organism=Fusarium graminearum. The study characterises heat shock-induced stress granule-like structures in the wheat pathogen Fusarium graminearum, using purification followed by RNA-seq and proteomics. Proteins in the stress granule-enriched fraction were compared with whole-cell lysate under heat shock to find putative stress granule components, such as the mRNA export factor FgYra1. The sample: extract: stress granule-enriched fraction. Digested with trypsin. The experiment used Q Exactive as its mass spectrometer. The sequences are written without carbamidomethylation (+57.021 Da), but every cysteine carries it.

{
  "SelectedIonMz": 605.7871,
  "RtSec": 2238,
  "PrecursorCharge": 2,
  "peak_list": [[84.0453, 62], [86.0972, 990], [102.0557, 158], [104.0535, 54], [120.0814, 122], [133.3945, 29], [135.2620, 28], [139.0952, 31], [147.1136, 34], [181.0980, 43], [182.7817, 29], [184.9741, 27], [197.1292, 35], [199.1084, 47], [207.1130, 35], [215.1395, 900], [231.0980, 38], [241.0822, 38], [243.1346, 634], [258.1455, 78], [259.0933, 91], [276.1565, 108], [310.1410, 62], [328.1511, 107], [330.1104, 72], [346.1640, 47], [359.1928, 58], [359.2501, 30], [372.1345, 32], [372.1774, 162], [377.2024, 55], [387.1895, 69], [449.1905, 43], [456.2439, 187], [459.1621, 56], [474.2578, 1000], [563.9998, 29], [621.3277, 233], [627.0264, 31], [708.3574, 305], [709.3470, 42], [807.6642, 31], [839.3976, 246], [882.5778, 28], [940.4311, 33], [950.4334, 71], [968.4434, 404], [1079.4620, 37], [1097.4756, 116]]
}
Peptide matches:
* LEEMSFPTEK [99%]
Modified residues: none; Elemental formula: C53H83N11O19S; Theoretical neutral mass: 1209.5587 Da; Mass error: +0.7 ppm; Share of listed intensity explained: 89%; Bond coverage: 9 of 9; Observed mass: 1209.560 Da
Fragment matches:
imm(E-H2O) 84.0453
imm(L/I) 86.0972
imm(E) 102.0557
imm(M) 104.0535
imm(F) 120.0814
y1 147.1136
internal PT-H2O 181.0980
internal PT 199.1084
a2 215.1395
internal TE 231.0980
internal EE-H2O 241.0822
b2 243.1346
y2-H2O 258.1455
internal EE 259.0933
y2 276.1565
internal PTE-H2O 310.1410
internal PTE 328.1511
y3-H2O 359.1928
b3 372.1774
y3 377.2024
y4-H2O 456.2439
y4 474.2578
y5 621.3277
y6 708.3574
y7 839.3976
y8-H2O 950.4334
y8 968.4434
y9 1097.4756